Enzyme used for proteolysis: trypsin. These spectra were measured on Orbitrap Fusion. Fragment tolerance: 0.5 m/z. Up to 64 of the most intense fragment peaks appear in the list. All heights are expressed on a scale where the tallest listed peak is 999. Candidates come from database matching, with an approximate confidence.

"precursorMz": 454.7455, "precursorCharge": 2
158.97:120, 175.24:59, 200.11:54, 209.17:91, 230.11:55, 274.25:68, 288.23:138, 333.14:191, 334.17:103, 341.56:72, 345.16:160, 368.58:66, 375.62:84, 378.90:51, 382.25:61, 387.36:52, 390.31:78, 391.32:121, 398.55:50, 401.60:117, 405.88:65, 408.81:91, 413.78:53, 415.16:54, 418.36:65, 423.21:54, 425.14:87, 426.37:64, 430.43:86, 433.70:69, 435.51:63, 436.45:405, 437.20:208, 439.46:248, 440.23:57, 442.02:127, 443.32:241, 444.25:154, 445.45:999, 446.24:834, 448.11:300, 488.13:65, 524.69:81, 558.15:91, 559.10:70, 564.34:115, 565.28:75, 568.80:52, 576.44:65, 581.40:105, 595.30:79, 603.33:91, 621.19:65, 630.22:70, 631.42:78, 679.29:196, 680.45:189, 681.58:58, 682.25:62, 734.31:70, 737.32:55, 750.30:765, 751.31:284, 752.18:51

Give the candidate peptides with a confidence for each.
SAADYLLR
Assignment confidence: 99%
Other contenders: none in contention

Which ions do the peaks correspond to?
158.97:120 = b2, 175.24:59 = y1, 200.11:54 = unknown, 209.17:91 = unknown, 230.11:55 = b3, 274.25:68 = unknown, 288.23:138 = y2, 333.14:191 = unknown, 334.17:103 = unknown, 341.56:72 = unknown, 345.16:160 = b4, 368.58:66 = unknown, 375.62:84 = y6^2, 378.90:51 = unknown, 382.25:61 = unknown, 387.36:52 = unknown, 390.31:78 = unknown, 391.32:121 = unknown, 398.55:50 = unknown, 401.60:117 = unknown, 405.88:65 = unknown, 408.81:91 = unknown, 413.78:53 = unknown, 415.16:54 = unknown, 418.36:65 = unknown, 423.21:54 = unknown, 425.14:87 = unknown, 426.37:64 = unknown, 430.43:86 = unknown, 433.70:69 = unknown, 435.51:63 = unknown, 436.45:405 = unknown, 437.20:208 = unknown, 439.46:248 = unknown, 440.23:57 = unknown, 442.02:127 = unknown, 443.32:241 = unknown, 444.25:154 = unknown, 445.45:999 = precursor-H2O^2, 446.24:834 = unknown, 448.11:300 = unknown, 488.13:65 = unknown, 524.69:81 = unknown, 558.15:91 = unknown, 559.10:70 = unknown, 564.34:115 = y4, 565.28:75 = unknown, 568.80:52 = unknown, 576.44:65 = unknown, 581.40:105 = unknown, 595.30:79 = unknown, 603.33:91 = b6-H2O, 621.19:65 = b6, 630.22:70 = unknown, 631.42:78 = unknown, 679.29:196 = y5, 680.45:189 = unknown, 681.58:58 = unknown, 682.25:62 = unknown, 734.31:70 = b7, 737.32:55 = unknown, 750.30:765 = y6, 751.31:284 = y6 isotope, 752.18:51 = unknown

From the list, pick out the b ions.
b2, b3, b4, b6 and b7.

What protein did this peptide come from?
Uncharacterized protein (KP509_03G062500, A0A8T2VC34), residues 155 to 162.

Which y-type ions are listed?
y1, y2, y4, y5 and y6.